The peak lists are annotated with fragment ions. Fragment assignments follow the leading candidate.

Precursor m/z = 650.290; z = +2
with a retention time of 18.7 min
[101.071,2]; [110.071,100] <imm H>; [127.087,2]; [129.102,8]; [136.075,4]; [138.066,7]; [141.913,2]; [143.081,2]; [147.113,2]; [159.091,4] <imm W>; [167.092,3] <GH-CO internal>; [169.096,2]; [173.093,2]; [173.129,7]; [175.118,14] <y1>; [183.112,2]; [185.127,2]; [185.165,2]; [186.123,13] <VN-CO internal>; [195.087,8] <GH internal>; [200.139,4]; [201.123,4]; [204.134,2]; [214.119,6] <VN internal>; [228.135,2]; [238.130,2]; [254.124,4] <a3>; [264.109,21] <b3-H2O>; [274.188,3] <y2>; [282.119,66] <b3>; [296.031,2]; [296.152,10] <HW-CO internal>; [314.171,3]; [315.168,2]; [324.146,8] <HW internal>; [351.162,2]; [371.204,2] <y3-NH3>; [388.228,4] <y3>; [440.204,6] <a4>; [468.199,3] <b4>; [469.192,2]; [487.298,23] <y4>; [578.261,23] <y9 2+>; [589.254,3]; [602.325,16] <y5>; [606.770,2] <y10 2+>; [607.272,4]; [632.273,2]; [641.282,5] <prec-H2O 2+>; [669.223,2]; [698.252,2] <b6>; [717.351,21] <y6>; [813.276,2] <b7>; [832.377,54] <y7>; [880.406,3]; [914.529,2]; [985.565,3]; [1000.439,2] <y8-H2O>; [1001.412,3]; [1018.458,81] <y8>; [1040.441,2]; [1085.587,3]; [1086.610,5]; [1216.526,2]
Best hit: SGHWDDDVNVR, 99%
Modifications: none
Cleavages seen: 10 of 10
Protein match: Formate acetyltransferase (pflB, E6MHQ6)
Location: 10-20
Residues whose order the peaks leave open: none

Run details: Organisms in this study: Anaerostipes caccae and Pseudoramibacter alactolyticus. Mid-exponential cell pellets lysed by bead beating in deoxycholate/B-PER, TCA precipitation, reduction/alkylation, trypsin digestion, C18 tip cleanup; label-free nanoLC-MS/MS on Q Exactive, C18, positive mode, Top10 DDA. Recorded for this sample: material: cells; time: mid-exponential phase. Proteins were digested with trypsin. Precursors were fragmented using HCD; instrument: Q Exactive.